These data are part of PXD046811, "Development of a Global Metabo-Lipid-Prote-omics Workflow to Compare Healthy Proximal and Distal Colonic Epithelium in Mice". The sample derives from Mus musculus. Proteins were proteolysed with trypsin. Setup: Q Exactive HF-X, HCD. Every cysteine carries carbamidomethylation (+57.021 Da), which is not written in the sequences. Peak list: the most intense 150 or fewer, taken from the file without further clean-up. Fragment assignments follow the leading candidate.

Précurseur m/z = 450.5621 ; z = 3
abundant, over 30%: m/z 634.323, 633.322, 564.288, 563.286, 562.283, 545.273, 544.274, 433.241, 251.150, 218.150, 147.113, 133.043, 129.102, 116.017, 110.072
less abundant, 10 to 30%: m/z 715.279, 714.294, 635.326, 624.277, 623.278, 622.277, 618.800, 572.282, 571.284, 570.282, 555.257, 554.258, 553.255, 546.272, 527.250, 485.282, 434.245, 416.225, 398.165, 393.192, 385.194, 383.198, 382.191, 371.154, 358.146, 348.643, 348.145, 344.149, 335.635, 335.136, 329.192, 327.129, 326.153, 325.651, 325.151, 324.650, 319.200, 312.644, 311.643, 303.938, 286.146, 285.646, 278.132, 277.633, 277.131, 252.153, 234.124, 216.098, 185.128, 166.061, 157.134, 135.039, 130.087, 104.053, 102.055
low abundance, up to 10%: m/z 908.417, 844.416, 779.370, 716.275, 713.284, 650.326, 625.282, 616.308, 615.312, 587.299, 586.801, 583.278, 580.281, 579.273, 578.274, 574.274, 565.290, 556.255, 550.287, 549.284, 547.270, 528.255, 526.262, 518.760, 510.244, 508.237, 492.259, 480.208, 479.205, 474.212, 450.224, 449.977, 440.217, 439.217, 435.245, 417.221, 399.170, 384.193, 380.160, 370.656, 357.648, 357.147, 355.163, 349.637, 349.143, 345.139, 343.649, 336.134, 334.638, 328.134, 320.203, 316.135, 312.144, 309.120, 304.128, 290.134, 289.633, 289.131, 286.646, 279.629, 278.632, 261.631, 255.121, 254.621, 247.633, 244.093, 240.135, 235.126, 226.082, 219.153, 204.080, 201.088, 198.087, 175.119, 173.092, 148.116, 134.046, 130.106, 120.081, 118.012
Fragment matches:
  102.055 E immonium
  104.053 M immonium
  157.134 a2
  175.119 y1
  185.128 b2
  329.192 y3-CH4SO
  393.192 y3
  485.282 y5-CH4SO
  492.259 y4
  510.244 y9-NH3++
  518.760 y9++
  549.284 y5
  550.287 y5 iso1
  574.274 y10-H2O++
  579.273 b11-H2O++
  583.278 y10++
  586.801 y11-CH4SO++
  587.299 y11-CH4SO++ iso1
  618.800 y11++
  650.326 y6
  779.370 y7
  844.416 y8-CH4SO
  908.417 y8
Possible peptides: {"LAEKEETGVAM[Oxidation]R": 0.90}
Modifications: oxidation on M11
Molecular formula: C55H96N16O21S
Theoretical neutral mass: 1348.6657 Da
Precursor mass error: -0.9 ppm
Explained intensity: 10%
Bonds covered: 10 of 11
From protein: Protein-glutamine gamma-glutamyltransferase 2 (Tgm2, P21981)
Protein positions: 465-476
Protein's organism: Mus musculus
Order not shown by the fragments: A10-M11